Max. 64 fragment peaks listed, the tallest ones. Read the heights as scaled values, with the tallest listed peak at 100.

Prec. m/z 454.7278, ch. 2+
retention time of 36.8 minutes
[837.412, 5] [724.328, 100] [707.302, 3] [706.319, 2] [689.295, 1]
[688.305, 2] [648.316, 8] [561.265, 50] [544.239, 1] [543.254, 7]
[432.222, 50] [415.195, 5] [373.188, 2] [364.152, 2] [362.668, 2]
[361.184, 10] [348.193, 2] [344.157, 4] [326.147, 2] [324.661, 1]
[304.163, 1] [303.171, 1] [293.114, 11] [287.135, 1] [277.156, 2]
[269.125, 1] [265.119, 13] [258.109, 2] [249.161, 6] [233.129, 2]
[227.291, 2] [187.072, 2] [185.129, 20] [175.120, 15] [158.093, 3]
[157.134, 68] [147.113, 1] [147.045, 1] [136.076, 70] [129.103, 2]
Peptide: YLAEAGER, 99%
Elemental formula: C39H61N11O14
Precursor mass error: +1.2 ppm
Intensity explained: 66%
Observed mass: 907.441 Da
Fragment ions: 175.120 y1 | 304.163 y2 | 361.184 y3 | 432.222 y4 | 561.265 y5 | 277.156 b2 | 348.193 b3 | 158.093 y1-NH3 | 287.135 y2-NH3 | 344.157 y3-NH3 | 415.195 y4-NH3 | 543.254 y5-H2O | 544.239 y5-NH3 | 249.161 a2 | 157.134 int. LA-CO | 185.129 int. LA | 187.072 int. GE | 258.109 int. EAG | 136.076 immonium Y

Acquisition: The sample material stems from Arabidopsis thaliana. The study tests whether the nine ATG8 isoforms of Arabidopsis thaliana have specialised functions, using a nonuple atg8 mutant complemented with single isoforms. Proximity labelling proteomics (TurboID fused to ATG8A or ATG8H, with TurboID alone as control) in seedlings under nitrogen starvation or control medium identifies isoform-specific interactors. The sample: strain: Col-0; material: seedlings, 7-day-old; extract: streptavidin pull-down of biotinylated proteins, on-bead trypsin digest. The peptides result from digestion with trypsin. Mass spectrometer Orbitrap Exploris 480, fragmentation HCD.